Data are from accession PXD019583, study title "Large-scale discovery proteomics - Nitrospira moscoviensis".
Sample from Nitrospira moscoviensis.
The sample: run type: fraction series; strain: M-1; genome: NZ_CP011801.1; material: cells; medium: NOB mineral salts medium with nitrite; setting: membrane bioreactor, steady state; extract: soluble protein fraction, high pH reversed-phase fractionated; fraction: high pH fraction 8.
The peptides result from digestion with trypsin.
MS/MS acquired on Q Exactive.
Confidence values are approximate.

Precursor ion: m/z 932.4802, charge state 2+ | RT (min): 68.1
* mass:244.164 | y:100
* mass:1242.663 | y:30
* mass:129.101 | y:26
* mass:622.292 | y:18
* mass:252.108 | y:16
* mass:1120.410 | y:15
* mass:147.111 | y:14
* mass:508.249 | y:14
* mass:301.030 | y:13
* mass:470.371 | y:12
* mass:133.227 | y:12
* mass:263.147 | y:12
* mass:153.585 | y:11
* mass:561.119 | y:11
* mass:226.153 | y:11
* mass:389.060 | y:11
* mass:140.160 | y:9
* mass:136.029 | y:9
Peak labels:
y1-18 129.101
y1 147.111
y2-18 226.153
y2 244.164
internal-HN 252.108
b5 508.249
b6 622.292
y12 1242.663
Interpretation: EVAAHNPALAAFELADPK - 60%
Measured neutral mass: 1862.946 Da